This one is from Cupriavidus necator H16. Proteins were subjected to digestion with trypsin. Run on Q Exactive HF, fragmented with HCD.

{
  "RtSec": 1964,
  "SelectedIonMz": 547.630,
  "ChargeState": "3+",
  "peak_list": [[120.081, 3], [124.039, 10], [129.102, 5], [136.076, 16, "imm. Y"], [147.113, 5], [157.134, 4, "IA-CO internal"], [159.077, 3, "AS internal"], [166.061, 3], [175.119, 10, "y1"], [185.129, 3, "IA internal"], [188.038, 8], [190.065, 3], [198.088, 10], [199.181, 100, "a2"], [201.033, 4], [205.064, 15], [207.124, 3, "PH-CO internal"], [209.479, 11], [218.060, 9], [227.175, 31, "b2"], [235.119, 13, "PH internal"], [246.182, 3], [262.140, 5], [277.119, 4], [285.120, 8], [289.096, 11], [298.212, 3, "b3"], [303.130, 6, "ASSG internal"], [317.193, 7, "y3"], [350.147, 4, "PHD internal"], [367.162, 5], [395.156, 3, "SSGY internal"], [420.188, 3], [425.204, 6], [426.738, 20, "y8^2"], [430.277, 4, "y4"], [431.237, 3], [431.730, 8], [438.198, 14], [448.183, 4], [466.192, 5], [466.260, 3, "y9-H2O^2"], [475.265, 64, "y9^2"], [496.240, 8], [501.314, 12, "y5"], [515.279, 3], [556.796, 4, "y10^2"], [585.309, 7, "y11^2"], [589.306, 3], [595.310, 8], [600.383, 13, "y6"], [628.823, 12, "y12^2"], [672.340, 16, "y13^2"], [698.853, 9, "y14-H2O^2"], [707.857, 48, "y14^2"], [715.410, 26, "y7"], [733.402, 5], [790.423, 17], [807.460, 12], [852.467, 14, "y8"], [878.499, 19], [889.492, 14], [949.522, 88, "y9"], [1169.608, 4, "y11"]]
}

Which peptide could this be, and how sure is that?
1) LIASSGYPHDVAIAAR | 0.99
Apparently also in the isolation window: GC[Carbamidomethyl]AVLVAYDK/2 at m/z 548.28, with y1 147.113, b2 218.060, y2 262.140, b3 289.096, y3 425.204, y4 496.240, y5 595.310, y7 807.460, y8 878.499